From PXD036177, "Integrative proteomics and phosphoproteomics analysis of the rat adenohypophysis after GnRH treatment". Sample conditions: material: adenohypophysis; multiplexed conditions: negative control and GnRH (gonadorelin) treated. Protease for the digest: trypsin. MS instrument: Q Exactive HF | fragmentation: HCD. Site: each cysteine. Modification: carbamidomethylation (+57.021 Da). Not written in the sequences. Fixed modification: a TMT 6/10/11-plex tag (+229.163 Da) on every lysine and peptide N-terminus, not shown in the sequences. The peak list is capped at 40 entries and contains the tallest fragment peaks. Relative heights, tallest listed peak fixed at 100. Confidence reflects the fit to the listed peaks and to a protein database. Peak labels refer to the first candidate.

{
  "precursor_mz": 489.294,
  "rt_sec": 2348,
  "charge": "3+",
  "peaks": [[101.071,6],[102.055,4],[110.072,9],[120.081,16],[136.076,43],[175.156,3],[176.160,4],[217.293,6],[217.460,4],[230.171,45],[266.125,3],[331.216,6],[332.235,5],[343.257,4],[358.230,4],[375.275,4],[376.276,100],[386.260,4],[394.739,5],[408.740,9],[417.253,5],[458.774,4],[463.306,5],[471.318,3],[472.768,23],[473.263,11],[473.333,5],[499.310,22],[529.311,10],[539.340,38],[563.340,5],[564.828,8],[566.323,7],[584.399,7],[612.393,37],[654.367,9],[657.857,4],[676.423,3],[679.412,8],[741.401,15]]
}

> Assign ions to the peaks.
y1 376.276; cleaved tag 230.171; imm. Y 136.076; y2 539.340; b4 612.393; b3 499.310; y4 741.401; y3 654.367; a4 584.399; b1 331.216; a3 471.318

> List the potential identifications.
TPALISDYK (confidence 99%)

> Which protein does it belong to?
DNA topoisomerase 2 (Top2b, A0A8I5Y7L4), residues 959 to 967.

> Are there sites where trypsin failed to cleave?
Zero.

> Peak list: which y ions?
y1, y2, y3 and y4.